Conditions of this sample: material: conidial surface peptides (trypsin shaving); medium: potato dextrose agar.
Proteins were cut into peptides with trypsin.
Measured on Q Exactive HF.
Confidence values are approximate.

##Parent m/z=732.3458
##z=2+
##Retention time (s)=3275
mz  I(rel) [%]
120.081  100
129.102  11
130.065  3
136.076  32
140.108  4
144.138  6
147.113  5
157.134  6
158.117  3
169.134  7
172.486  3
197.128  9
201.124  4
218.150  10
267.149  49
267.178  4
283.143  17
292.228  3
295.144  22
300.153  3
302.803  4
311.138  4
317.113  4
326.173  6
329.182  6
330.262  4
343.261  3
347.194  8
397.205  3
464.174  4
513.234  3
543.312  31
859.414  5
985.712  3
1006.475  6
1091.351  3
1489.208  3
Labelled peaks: {"y1": 147.113, "y2": 218.150, "y3": 347.194, "y5": 543.312, "y8": 859.414, "y9": 1006.475, "b2": 295.144, "y1-H2O": 129.102, "y2-NH3": 201.124, "y3-H2O": 329.182, "a2": 267.149, "int(PV-CO)": 169.134, "int(PV)": 197.128, "int(FY-CO)": 283.143, "int(VEA)": 300.153, "int(FY)": 311.138, "int(PVE)": 326.173, "int(PVEA)": 397.205, "int(FSND)": 464.174, "immonium F": 120.081, "immonium Y": 136.076}
Best match: FFYFSNDPVEAK [confident]
Elemental formula: C71H94N14O20 | Calculated monoisotopic mass: 1462.6769 Da | Error: +0.1 ppm | Matched intensity: 85%